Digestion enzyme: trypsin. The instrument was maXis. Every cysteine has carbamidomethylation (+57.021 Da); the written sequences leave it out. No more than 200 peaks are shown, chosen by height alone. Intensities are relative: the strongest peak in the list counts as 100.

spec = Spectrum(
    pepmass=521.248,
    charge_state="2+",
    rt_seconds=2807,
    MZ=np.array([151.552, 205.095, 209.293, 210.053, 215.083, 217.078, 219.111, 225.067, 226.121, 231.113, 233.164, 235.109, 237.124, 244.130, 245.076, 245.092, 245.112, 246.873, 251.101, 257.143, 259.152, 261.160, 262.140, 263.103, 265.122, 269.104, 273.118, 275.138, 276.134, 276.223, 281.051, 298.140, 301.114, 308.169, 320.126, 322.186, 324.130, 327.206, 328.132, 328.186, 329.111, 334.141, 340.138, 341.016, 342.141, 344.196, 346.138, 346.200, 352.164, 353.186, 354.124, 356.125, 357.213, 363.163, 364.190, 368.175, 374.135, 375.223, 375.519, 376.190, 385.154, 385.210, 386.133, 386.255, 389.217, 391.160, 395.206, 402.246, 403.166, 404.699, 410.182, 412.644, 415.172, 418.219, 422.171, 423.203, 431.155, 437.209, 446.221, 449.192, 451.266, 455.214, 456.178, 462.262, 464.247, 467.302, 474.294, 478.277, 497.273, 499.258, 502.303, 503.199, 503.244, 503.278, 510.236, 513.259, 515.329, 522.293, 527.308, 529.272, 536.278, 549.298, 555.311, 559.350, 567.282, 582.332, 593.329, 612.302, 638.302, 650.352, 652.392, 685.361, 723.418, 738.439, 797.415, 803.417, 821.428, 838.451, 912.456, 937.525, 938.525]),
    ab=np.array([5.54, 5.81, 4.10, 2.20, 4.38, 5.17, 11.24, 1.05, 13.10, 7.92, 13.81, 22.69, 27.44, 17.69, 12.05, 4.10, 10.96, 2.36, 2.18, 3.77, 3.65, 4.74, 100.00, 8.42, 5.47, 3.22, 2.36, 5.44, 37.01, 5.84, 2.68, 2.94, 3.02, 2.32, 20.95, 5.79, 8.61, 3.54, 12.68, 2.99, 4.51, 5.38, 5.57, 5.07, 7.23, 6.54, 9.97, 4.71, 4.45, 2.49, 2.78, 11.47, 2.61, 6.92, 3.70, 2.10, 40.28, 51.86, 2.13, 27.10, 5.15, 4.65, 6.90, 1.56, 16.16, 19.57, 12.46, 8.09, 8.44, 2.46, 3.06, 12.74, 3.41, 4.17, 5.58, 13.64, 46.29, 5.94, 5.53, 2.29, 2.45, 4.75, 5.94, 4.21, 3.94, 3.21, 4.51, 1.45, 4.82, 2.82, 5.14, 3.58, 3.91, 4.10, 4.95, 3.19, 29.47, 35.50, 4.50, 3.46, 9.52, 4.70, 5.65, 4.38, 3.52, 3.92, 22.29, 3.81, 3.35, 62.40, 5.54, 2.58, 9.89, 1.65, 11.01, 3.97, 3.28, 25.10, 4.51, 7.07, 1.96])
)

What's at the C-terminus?
Residue: lysine (K).

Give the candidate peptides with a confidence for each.
- EDFGAFIDK | very high, 99%

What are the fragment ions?
217.078 -> a_2, 244.130 -> y_2-H2O, 245.076 -> b_2, 245.112 -> y_2-NH3, 262.140 -> y_2, 276.134 -> int(FGA), 320.126 -> int(DFG), 357.213 -> y_3-H2O, 374.135 -> b_3-H2O, 375.223 -> y_3, 389.217 -> int(GAFI), 391.160 -> int(DFGA), 423.203 -> int(FGAF), 431.155 -> b_4-H2O, 593.329 -> y_5, 650.352 -> y_6, 797.415 -> y_7, 912.456 -> y_8

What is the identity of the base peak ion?
It is y_2 at m/z 262.140: the last 2 residues (DK), charge 1+.